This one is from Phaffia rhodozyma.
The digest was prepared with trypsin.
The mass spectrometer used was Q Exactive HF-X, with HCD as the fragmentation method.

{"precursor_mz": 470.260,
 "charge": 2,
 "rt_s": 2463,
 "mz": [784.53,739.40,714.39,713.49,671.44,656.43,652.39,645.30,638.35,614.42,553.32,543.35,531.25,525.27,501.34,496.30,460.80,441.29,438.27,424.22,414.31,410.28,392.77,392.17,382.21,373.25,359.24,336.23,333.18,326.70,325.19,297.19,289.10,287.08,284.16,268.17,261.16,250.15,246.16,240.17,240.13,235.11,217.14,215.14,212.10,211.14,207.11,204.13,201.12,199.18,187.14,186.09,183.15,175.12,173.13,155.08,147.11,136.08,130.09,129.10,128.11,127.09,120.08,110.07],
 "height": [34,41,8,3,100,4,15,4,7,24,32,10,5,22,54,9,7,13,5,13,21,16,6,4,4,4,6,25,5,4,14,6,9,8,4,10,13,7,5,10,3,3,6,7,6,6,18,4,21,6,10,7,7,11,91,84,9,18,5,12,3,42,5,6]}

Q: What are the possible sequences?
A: SITITYGGK 99%

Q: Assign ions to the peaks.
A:
- y(1) +K, 147.11
- y(2) +G, 204.13
- y(3) +G, 261.16
- y(4) +Y, 424.22
- y(5) +T, 525.27
- y(6) +I, 638.35
- y(7) +T, 739.40
- b(2) +SI, 201.12
- y(1)-H2O, 129.10
- y(1)-NH3, 130.09
- b(3)-H2O, 284.16
- a(2), 173.13
- immonium Y, 136.08

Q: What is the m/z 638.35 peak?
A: m/z 638.35 is labelled y(6), which refers to the last 6 residues (ITYGGK), charge 1+.

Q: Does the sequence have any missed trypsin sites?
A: None.